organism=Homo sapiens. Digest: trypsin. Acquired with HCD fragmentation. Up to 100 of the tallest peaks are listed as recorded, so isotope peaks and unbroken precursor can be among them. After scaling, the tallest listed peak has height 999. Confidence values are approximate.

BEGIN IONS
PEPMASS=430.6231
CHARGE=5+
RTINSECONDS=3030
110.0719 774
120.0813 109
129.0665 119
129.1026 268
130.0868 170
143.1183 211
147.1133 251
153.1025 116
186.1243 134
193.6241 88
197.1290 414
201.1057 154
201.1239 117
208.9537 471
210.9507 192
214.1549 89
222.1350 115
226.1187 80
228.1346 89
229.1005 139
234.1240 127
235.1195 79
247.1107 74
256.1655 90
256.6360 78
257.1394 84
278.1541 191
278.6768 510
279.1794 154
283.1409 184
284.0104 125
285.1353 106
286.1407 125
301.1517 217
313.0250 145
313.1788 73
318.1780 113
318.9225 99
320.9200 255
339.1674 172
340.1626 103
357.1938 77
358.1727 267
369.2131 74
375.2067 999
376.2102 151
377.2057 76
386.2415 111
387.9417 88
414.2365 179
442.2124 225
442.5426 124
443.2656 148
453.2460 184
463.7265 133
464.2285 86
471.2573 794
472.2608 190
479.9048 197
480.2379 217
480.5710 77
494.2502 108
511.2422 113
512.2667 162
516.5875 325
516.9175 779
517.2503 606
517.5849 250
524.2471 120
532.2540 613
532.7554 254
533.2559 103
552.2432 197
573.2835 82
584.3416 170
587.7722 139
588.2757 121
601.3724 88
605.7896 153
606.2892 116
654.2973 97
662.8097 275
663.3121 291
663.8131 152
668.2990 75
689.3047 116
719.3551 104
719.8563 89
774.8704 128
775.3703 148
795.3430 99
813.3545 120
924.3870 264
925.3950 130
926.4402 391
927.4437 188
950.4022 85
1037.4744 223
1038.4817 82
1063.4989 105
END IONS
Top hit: GKDIGLQINFHGDELHPMK [near certain]
Modified residues: none
Calculated mass: 2148.0786 Da
Share of listed intensity explained: 55%
Cleavages seen: 15 of 18
Source protein: Probable imidazolonepropionase (AMDHD1, Q96NU7)
Residues: 250-268
Protein's organism: Homo sapiens
Precursor neutral mass: 2148.079 Da
Order not shown by the fragments: G1-K2, G12-E14
Annotated peaks: y1 147.1133; y2 278.1541; y3 375.2067; y4 512.2667; y4²⁺ 256.6360; y5²⁺ 313.1788; y8 926.4402; y8²⁺ 463.7265; y9 1063.4989; y9²⁺ 532.2540; y10²⁺ 605.7896; y11²⁺ 662.8097; y11³⁺ 442.2124; y12²⁺ 719.3551; y12³⁺ 479.9048; b2 186.1243; b3 301.1517; b4 414.2365; b5 471.2573; b6 584.3416; y1-H2O 129.1026; y1-NH3 130.0868; y3-H2O 357.1938; y11-NH3²⁺ 654.2973; y13-NH3²⁺ 774.8704; b3-H2O 283.1409; b5-H2O 453.2460; a4 386.2415; a5 443.2656; internal PM-CO 201.1057; internal IN 228.1346; internal PM 229.1005; internal HP 235.1195; internal FH-CO 257.1394; internal FH 285.1353; internal DIG 286.1407; imm. H 110.0719; imm. F 120.0813; y3 13C 376.2102; y11³⁺ 13C 442.5426; y8²⁺ 13C 464.2285; b5 13C 472.2608; y12³⁺ 13C 480.2379; y12³⁺ 13C2 480.5710; y9²⁺ 13C 532.7554; y9²⁺ 13C2 533.2559; y10²⁺ 13C 606.2892; y11²⁺ 13C 663.3121; y11²⁺ 13C2 663.8131; y12²⁺ 13C 719.8563; y13-NH3²⁺ 13C 775.3703; y8 13C 927.4437